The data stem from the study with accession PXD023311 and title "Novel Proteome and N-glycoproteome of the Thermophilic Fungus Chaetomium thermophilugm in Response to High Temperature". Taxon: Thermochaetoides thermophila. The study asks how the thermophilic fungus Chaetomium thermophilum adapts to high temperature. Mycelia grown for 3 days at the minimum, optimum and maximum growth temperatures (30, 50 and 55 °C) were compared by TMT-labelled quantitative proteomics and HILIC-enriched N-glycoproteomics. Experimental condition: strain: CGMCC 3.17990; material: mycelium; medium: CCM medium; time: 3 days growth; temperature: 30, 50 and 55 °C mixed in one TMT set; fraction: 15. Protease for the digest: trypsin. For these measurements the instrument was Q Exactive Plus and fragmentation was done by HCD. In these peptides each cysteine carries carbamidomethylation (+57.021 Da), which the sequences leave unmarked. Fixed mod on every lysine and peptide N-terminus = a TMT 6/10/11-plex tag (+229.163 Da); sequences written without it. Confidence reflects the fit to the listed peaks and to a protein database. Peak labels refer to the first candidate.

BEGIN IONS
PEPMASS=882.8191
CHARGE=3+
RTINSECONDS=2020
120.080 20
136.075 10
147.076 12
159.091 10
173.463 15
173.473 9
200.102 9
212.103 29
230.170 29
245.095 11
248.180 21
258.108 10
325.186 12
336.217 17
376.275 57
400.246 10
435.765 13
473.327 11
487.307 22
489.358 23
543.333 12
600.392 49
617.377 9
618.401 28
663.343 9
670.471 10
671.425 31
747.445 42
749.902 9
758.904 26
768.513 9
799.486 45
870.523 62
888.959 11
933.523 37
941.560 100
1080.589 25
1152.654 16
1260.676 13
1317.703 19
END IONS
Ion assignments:
120.08 → Imm-F
159.09 → Imm-W
200.10 → int AQ
212.10 → int PN
230.17 → cleaved tag
245.10 → int PM[+15.9949]
325.19 → int PNI
376.28 → y1
487.31 → b3
489.36 → y2
600.39 → b4
618.40 → y3
671.43 → b5
747.45 → y4
799.49 → b6
870.52 → b7
888.96 → y13++
933.52 → y5
941.56 → b8
1080.59 → y6
1152.65 → b10
1260.68 → y8-CH4SO
1317.70 → y9-CH4SO
Plausible peptides: {"SGILAQAAPNIGPM[+15.9949]FWEEIK": "99%"}
Modified residues: oxidation on M14
Chemical formula: C116[13C]8H194N26[15N]2O33S
Calculated monoisotopic mass: 2645.4293 Da
Matched intensity: 77%
Bonds covered: 13 of 19
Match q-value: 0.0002
Protein match: Cellobiose dehydrogenase-like protein (CTHT_0022390, G0S434)
Position in protein: 591-610
Protein's organism: Chaetomium thermophilum
Neutral mass: 2645.435 Da